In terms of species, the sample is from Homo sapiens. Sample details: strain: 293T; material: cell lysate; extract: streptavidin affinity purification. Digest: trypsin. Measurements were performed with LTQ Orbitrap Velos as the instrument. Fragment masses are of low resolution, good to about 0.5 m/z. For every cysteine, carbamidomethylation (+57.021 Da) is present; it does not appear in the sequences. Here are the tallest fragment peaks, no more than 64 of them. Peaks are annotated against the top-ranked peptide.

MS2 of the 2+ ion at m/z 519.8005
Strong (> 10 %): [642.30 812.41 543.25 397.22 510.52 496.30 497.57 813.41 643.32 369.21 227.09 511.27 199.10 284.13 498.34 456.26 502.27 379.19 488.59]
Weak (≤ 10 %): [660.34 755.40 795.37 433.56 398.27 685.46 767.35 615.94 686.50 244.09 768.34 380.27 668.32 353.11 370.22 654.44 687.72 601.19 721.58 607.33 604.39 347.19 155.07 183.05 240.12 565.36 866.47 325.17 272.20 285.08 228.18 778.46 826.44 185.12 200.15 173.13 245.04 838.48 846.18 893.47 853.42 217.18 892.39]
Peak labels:
ion	m/z
a2	199.10
b2	227.09
y2	244.09
y5^2	272.20
b3	284.13
a4	369.21
b4-18	379.19
b4-18 13C	380.27
b4	397.22
b4 13C	398.27
y9^2	456.26
b5	496.30
parent-18^2	510.52
y5	543.25
y6	642.30
y6 13C	643.32
y7	755.40
a8	767.35
y8	812.41
y8 13C	813.41
Suggested sequence: [Delta:H(2)C(2)]-TVGIVGNQPK (prob. 80%) / other (prob. 20%)
Precursor neutral mass: 1037.586 Da